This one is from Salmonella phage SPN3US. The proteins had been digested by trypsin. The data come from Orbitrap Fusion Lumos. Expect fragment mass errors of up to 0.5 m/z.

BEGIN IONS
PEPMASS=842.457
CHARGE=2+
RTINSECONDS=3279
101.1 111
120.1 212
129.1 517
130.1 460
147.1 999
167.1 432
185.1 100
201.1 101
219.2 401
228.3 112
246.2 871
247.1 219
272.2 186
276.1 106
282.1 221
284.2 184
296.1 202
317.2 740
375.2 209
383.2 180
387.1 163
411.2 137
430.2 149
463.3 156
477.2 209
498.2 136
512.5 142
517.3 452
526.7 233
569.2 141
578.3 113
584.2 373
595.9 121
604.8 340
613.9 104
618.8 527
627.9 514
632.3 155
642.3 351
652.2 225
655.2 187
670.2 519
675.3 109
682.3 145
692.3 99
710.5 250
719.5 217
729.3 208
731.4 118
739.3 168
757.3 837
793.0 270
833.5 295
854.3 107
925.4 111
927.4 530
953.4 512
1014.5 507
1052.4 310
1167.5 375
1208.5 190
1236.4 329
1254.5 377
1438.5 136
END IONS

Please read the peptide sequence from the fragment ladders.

The 2+ precursor ion, m/z 842.457, has neutral mass 1682.899 Da.

y series, read from the C-terminus, starting from water plus a proton (19.018):
y1 147.1: +128.1 = K/Q
y2 246.2: +99.1 = V
y3 317.2: +71.0 = A
y4 430.2: +113.0 = L/I
y5 517.3: +87.1 = S
y6 632.3: +115.0 = D
y7 731.4: +99.1 = V
y9 927.4: +196.0 = possibly P + V (order not shown)
y10 1014.5: +87.1 = S
y11 1208.5: +194.0 = H(+57.02)
What is left from the last y ion to MH+: 475.4 = a stretch of undetermined residues

b-ion series, N-terminus onward, starting at 1.007 (a proton):
b2 247.1: +246.1 = possibly D + M, or F + V, or M(+15.99) + V (order not shown)
b3 375.2: +128.1 = K/Q
b(n) 670.2: +295.0 = a stretch of undetermined residues
b(n) 757.3: +87.1 = S
b(n) 854.3: +97.0 = P
b(n) 953.4: +99.1 = V
b(n) 1052.4: +99.0 = V
b(n) 1167.5: +115.1 = D
b(n) 1254.5: +87.0 = S
b(n) 1438.5: +184.0 = possibly A + L/I, or P + S (order not shown)
Last b ion to MH+ minus water: 227.4 = possibly A + R, or K/Q + V, or L/I + N (order not shown)

Across the two ladders, b 375.2 to the complement of y 1208.5: 101.2 = T

Combined: [246.1 Da](K/Q)TH(+57.02)SPVVDSLAV(K/Q). These steps give only the mass of each gap. Leu and Ile weigh the same, so both are written L.

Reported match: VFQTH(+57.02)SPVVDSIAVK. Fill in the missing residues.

Gap 246.1 -> VF (246.137)
Total: 1682.899 Da calculated, 1682.899 Da from the precursor.

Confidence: probable, 90%
Annotation:
| m/z | ion |
|---|---|
| 120.1 | immonium F |
| 129.1 | y1-H2O |
| 147.1 | y1 |
| 219.2 | a2 |
| 246.2 | y2 |
| 247.1 | b2 |
| 317.2 | y3 |
| 375.2 | b3 |
| 430.2 | y4 |
| 477.2 | b8^2 |
| 517.3 | y5 |
| 526.7 | b9^2 |
| 584.2 | b10^2 |
| 595.9 | y11-H2O^2 |
| 604.8 | y11^2 |
| 627.9 | b11^2 |
| 632.3 | y6 |
| 642.3 | a5 |
| 652.2 | b5-H2O |
| 655.2 | y12^2 |
| 670.2 | b5 |
| 719.5 | y13^2 |
| 729.3 | a6 |
| 731.4 | y7 |
| 739.3 | b6-H2O |
| 757.3 | b6 |
| 793.0 | y14^2 |
| 833.5 | precursor-H2O^2 |
| 854.3 | b7 |
| 925.4 | a8 |
| 927.4 | y9 |
| 953.4 | b8 |
| 1014.5 | y10 |
| 1052.4 | b9 |
| 1167.5 | b10 |
| 1208.5 | y11 |
| 1254.5 | b11 |
| 1438.5 | b13 |